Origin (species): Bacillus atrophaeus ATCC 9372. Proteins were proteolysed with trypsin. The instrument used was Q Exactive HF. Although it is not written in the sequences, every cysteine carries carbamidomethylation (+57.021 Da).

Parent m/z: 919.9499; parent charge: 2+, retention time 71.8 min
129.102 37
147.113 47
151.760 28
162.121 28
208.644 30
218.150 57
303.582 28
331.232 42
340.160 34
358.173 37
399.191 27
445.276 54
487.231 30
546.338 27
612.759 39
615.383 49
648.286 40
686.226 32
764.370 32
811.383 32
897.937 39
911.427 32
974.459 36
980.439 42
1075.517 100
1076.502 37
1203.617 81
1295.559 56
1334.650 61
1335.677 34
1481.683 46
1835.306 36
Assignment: TGAGAFMKTDEDAVNLAK 0.99
Monoisotopic mass: 1837.8880 Da
Share of listed intensity explained: 68%
Protein match: Pyrimidine-nucleoside phosphorylase (BATR1942_17740, A0ABM5M2R0)
Observed mass: 1837.885 Da
Peak labels: 129.102: y1-H2O+; 147.113: y1+; 218.150: y2+; 331.232: y3+; 340.160: b5-H2O+; 358.173: b5+; 445.276: y4+; 487.231: b6-H2O+; 612.759: b12++; 615.383: y6+; 648.286: b13++; 764.370: b8+; 811.383: b16++; 911.427: precursor-NH3++; 980.439: b10+; 1075.517: y10+; 1203.617: y11+; 1295.559: b13+; 1334.650: y12+